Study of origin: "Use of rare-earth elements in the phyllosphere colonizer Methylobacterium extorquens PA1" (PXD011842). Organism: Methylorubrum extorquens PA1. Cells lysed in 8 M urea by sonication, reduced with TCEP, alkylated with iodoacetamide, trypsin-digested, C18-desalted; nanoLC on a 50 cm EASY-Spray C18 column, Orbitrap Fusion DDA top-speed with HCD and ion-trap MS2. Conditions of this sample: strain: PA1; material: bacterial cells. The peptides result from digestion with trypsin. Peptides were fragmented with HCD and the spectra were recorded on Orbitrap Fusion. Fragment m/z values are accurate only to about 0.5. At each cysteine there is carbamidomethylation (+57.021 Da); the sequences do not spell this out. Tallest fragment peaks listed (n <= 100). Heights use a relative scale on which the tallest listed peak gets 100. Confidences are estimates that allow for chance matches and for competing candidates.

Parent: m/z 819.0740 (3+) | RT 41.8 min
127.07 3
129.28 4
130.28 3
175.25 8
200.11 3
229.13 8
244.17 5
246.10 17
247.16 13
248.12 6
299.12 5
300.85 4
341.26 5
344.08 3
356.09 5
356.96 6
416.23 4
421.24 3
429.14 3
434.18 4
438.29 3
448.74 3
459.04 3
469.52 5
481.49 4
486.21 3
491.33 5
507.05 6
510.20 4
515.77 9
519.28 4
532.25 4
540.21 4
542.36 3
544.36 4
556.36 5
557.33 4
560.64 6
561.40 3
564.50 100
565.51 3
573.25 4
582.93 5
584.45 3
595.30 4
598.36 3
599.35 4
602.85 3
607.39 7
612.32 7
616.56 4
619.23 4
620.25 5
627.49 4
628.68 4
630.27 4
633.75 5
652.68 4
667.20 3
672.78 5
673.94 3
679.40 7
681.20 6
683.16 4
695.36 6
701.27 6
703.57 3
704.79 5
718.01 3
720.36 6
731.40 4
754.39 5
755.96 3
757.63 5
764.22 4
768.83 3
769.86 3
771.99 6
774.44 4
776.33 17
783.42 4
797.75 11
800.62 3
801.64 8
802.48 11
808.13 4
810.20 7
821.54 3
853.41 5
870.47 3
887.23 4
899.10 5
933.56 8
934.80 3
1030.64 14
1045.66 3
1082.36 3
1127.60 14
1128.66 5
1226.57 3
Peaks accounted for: 244.17 -> y2 +PK, 532.25 -> y5 +SNS, 720.36 -> y7 +TS, 933.56 -> y10 +GGV, 1030.64 -> y11 +P, 515.77 -> y11++, 1127.60 -> y12 +P, 564.50 -> y12++, 486.21 -> b5, 802.48 -> y8-NH3, 1128.66 -> y12 isotope
Best hit: [+43.0058]-LNSAGAEQVTGKEPPGGVTSSNSPK, probability 0.85
Modifications: carbamylation on the N-terminus | Molecular formula: C101H167N31O40 | Residues the ladder does not order: L1-G5, A6-E13, G16-V18, T19-S20, S21-S23, P24-K25